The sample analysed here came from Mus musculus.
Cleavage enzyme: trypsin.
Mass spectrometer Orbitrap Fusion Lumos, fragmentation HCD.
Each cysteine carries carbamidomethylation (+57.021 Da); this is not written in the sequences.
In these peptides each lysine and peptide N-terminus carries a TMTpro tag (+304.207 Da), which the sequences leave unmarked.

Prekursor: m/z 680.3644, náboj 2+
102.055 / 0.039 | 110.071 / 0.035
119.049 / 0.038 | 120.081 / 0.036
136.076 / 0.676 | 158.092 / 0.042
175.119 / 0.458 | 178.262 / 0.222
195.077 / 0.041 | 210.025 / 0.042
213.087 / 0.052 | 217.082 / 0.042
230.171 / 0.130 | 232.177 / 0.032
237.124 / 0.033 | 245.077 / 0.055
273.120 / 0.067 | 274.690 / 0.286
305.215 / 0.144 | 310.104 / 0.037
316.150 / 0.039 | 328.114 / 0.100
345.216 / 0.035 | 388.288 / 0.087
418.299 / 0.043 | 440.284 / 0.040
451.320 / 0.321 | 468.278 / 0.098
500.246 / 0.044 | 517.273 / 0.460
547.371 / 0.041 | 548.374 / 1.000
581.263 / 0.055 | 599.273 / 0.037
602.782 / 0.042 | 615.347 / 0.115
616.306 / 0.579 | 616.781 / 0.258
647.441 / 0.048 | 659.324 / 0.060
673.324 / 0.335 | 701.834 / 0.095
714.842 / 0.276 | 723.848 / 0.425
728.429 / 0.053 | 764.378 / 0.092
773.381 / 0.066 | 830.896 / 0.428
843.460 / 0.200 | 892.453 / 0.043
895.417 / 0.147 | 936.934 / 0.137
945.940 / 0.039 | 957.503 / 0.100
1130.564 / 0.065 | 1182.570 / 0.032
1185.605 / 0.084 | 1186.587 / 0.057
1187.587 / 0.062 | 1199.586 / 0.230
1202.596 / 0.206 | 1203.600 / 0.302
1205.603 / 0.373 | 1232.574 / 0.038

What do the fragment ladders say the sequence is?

For the precursor at m/z 680.3644 in charge state 2+, the neutral mass is 1358.714 Da.

Start at 19.018 (water plus a proton) and follow the y series from the C-terminus:
y1 175.119: +156.101 = R
y? 517.273: +342.154 = a gap of unknown composition
y? 892.453: +375.180 = a gap of unknown composition
Whole peptide (MH+) minus the last y ion: 467.27 = Y with the terminal +304.21

b series (read from the N-terminus; start 1.007, a proton):
b1 468.278: +467.271 = Y with the terminal +304.21
b2 615.347: +147.069 = F
b3 728.429: +113.082 = L/I
b4 843.460: +115.031 = D
b5 957.503: +114.043 = N
b7 1185.605: +228.102 = a mass that would fit D + L/I, or E + V, or M + P, or N + N
From the last b ion to the whole peptide (MH+ - H2O): 156.11 = R

Partial sequence: YFLDN(228.102 Da)R. L is written for L/I.

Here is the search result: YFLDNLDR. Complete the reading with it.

The gap of 228.102 is LD, calculated 228.111.
Calculated mass 1358.716 Da; observed 1358.714 Da.

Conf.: confident, 99%
Ion assignments: 120.081 [imm(F)] | 136.076 [imm(Y)] | 158.092 [y1-NH3] | 175.119 [y1] | 273.120 [y2-NH3] | 305.215 [tag ion] | 440.284 [a1] | 468.278 [b1] | 500.246 [y4-NH3] | 517.273 [y4] | 615.347 [b2] | 728.429 [b3] | 843.460 [b4] | 892.453 [y7] | 957.503 [b5] | 1185.605 [b7]